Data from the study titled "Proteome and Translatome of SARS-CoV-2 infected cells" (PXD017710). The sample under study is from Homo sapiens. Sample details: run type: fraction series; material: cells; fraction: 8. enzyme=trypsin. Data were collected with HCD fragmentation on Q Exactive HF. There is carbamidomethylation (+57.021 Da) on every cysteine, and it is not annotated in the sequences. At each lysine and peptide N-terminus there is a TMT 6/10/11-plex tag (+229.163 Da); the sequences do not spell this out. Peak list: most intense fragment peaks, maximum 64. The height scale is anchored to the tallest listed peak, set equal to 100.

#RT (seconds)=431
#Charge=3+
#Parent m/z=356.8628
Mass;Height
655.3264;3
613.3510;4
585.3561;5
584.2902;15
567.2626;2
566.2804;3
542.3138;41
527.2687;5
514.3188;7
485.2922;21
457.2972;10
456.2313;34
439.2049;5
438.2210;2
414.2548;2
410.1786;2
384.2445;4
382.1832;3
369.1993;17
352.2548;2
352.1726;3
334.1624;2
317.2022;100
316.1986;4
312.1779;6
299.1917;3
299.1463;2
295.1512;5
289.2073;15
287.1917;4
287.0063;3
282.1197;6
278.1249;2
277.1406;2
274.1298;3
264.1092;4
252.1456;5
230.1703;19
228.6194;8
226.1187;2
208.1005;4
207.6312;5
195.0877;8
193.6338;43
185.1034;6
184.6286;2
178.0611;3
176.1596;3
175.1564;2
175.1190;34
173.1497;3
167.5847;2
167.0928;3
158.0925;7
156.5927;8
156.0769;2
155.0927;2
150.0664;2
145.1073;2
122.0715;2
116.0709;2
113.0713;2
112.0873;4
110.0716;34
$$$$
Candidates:
1) SPAGASGHR [0.99]
Chemical formula: C41[13C]4H74N15[15N]O14
Calculated monoisotopic mass: 1067.5675 Da
Error: -0.9 ppm
Explained intensity: 79%
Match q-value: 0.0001
Precursor neutral mass: 1067.567 Da
Order not fixed by the main ion series: none
Fragment matches: 110.0716 imm H; 112.0873 imm R-NH3; 156.5927 y2++; 158.0925 y1-NH3; 167.0928 GH-CO internal; 175.1190 y1; 185.1034 y3++; 195.0877 GH internal; 226.1187 PAG internal; 228.6194 y4++; 230.1703 whole tag; 264.1092 SGH-H2O internal; 282.1197 SGH internal; 289.2073 a1; 295.1512 y2-NH3; 312.1779 y2; 317.2022 b1; 352.1726 y3-NH3; 369.1993 y3; 414.2548 b2; 438.2210 y4-H2O; 439.2049 y4-NH3; 456.2313 y4; 457.2972 a3; 485.2922 b3; 514.3188 a4; 527.2687 y5; 542.3138 b4; 566.2804 y6-H2O; 567.2626 y6-NH3; 584.2902 y6; 585.3561 a5; 613.3510 b5; 655.3264 y7